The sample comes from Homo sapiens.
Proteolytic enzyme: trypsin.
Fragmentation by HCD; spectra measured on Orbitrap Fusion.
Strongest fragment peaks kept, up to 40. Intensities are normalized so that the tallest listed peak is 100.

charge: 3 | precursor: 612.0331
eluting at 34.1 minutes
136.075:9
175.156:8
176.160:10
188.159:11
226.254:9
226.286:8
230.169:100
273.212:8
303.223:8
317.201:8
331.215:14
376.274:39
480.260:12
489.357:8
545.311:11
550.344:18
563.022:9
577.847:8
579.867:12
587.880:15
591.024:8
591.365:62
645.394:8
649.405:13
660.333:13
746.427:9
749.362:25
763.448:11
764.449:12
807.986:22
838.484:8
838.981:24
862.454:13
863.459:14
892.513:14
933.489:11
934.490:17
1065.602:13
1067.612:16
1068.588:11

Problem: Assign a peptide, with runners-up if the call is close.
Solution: [+229.1629]-LSDDK[+229.1629]EAQLK[+229.1629] (firm)

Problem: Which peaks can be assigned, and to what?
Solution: {"230.169": "cleaved tag", "376.274": "y1", "489.357": "y2", "545.311": "b3", "587.880": "y6++", "645.394": "y7++", "660.333": "b4", "746.427": "y9++"}

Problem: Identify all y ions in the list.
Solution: y1, y2, y6, y7 and y9.

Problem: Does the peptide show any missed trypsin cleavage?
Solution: 1, namely after K5.